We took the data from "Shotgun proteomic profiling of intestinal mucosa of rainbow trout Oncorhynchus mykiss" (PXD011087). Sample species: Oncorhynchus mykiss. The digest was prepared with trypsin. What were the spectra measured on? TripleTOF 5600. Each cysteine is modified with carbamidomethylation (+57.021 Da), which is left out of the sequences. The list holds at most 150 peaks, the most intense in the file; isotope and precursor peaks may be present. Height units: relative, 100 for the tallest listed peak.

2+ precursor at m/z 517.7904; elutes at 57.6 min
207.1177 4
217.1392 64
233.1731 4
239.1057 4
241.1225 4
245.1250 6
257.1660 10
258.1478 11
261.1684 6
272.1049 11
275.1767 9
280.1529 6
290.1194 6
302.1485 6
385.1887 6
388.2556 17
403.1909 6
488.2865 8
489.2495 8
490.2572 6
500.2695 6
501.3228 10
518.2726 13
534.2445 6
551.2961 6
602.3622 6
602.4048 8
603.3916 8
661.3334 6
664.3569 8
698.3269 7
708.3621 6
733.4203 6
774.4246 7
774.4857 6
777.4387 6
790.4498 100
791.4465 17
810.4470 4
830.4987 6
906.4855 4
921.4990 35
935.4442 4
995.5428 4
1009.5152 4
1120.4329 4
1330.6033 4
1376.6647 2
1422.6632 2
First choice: IMGMTLLQK
Assignment confidence: 99%
Other contenders: none found
PTMs: none | Elemental formula: C45H83N11O12S2 | Mass error: -0.2 ppm | Intensity explained: 56% | Cleavages seen: 6 of 8 | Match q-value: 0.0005
Peak annotations: 217.1392 (a2), 258.1478 (y2-NH3), 272.1049 (int(GMT-H2O)), 275.1767 (y2), 290.1194 (int(GMT)), 302.1485 (b3), 388.2556 (y3), 534.2445 (b5), 733.4203 (y6), 790.4498 (y7), 791.4465 (y7+i), 921.4990 (y8)